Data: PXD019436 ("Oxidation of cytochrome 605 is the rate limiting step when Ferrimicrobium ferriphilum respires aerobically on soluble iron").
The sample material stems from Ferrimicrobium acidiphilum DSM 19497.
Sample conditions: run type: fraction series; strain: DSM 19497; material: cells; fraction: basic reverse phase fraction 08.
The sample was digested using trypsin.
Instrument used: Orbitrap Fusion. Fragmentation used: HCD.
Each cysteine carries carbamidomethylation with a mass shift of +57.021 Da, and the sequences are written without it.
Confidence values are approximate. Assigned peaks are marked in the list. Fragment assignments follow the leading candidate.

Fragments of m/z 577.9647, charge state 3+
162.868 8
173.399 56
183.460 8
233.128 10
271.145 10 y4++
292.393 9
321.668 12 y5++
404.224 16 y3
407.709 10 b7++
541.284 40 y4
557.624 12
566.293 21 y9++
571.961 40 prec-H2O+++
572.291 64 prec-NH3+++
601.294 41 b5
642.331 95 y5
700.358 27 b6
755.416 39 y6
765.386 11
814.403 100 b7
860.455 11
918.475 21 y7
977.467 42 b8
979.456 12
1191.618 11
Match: LRTDDVNYLTHTQR
Confidence in the match: 0.99
Mods: none
Chemical formula: C73H118N24O25
Calculated mass: 1730.8700 Da
Precursor error: +1.3 ppm
Backbone bonds with an ion: 7 of 13
From protein: Glutamate--tRNA ligase (gltX, A0A0D8FW12)
Position in protein: 377-390